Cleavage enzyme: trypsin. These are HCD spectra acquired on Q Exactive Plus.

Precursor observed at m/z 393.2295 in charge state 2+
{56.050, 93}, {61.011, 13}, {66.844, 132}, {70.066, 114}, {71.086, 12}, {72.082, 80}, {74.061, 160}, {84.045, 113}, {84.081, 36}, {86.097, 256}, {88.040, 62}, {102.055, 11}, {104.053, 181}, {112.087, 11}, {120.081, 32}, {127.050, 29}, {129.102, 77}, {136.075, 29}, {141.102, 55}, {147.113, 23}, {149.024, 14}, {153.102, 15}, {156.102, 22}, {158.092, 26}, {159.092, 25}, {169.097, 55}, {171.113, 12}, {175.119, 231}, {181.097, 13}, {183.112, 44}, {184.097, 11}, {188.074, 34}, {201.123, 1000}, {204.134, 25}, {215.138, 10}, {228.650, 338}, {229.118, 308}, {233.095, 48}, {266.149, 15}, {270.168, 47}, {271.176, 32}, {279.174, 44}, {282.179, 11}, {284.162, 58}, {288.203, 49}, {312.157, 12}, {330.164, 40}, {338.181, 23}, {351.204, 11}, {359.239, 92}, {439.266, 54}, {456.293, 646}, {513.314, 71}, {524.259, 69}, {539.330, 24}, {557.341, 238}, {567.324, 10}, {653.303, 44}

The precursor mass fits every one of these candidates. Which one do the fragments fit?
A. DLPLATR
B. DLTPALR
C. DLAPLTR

B fits best.

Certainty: firm
Labelled peaks: 201.123 a2, 456.293 y4, 228.650 y4++, 229.118 b2, 86.097 Imm-L/I, 557.341 y5, 175.119 y1, 74.061 Imm-T, 70.066 Imm-P, 359.239 y3, 88.040 a1, 141.102 PA-CO internal, 169.097 PA internal, 439.266 y4-NH3, 288.203 y2, 270.168 y5-H2O++, 279.174 y5++, 330.164 b3, 271.176 y2-NH3, 158.092 y1-NH3, 539.330 y5-H2O, 312.157 b3-H2O, 282.179 PAL internal, 112.087 Imm-R-NH3, 215.138 LT internal